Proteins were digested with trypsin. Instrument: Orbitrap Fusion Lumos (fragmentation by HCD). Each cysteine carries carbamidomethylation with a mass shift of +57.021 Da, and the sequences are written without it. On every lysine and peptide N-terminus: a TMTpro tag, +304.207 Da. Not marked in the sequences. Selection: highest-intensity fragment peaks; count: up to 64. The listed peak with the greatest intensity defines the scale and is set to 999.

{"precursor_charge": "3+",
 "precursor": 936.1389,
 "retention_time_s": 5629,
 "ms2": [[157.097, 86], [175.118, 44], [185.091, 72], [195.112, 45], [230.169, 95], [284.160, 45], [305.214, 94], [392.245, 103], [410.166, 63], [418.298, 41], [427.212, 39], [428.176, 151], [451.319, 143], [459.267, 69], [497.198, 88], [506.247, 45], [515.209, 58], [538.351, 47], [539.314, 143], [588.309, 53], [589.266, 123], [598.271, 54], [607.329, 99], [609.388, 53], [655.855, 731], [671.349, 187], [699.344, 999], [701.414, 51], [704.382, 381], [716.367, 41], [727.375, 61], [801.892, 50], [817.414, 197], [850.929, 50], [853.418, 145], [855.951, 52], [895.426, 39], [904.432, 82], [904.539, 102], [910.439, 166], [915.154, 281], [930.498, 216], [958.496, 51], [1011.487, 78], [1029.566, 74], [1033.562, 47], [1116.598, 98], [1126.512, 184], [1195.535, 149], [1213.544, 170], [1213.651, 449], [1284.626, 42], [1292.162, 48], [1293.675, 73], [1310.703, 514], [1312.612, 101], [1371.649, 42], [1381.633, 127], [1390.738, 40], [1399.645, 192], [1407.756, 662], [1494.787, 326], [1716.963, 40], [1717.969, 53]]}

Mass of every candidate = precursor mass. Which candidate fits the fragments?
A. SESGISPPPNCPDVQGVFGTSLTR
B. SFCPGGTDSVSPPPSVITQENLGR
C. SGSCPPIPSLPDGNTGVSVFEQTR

B. Matching the b and y ions to the spectrum gives 2 for A, 25 for B and 2 for C.

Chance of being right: 0.99
Fragment assignments:
699.344  b3
655.855  y12^2+
1407.756  y13
1310.703  y12
1213.651  y11
704.382  y13^2+
1494.787  y14
930.498  y8
817.414  y7
1399.645  b11
671.349  a3
1126.512  b8
1213.544  b9
910.439  b6
428.176  PGGTD internal
1195.535  b9-H2O
853.418  b5
539.314  b2
1381.633  b11-H2O
392.245  b1
1312.612  b10
607.329  y11^2+
1116.598  y10
305.214  cleaved tag
157.097  SP-CO internal
1011.487  b7
1029.566  y9
1293.675  y12-NH3
185.091  SP internal
459.267  y4
515.209  PGGTDS internal
588.309  y5
284.160  VSP internal
195.112  PP internal
175.118  y1
1284.626  a10
1371.649  a11
716.367  y6
1390.738  y13-NH3